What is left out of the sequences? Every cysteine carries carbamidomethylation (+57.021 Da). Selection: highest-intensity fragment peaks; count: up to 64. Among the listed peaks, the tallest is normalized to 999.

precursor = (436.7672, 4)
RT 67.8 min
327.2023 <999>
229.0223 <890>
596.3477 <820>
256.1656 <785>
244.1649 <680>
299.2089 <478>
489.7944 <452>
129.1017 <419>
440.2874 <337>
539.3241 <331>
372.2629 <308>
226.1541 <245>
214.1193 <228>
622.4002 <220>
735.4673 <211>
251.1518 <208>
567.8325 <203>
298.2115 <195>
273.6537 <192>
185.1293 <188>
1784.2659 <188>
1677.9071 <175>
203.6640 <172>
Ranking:
- LAAAILGGVDQIHIKPK, probability 99%
Mods: none; Elemental formula: C80H138N22O21; Cleavages seen: 11 of 16; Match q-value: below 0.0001; Order not fixed by the main ion series: L1-A2, D10-I12, H13-I14, P16-K17
Fragment ions:
327.2023 <999> = b4
229.0223 <890> = unassigned
596.3477 <820> = y11++
256.1656 <785> = b3
244.1649 <680> = y2
299.2089 <478> = a4
489.7944 <452> = y8++
129.1017 <419> = y1-H2O
440.2874 <337> = b5
539.3241 <331> = y9++
372.2629 <308> = y3
226.1541 <245> = y2-H2O
214.1193 <228> = int. AAA
622.4002 <220> = y5
735.4673 <211> = unassigned
251.1518 <208> = int. IH
567.8325 <203> = y10++
298.2115 <195> = int. AIL
273.6537 <192> = unassigned
185.1293 <188> = b2
1784.2659 <188> = unassigned
1677.9071 <175> = unassigned
203.6640 <172> = unassigned

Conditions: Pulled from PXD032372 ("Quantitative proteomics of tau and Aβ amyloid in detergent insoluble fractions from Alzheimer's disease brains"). Organism: Homo sapiens. Sample conditions: material: frontal cortex; clinical group: Alzheimer's disease. Protease: trypsin. MS instrument: Orbitrap Eclipse | fragmentation: HCD.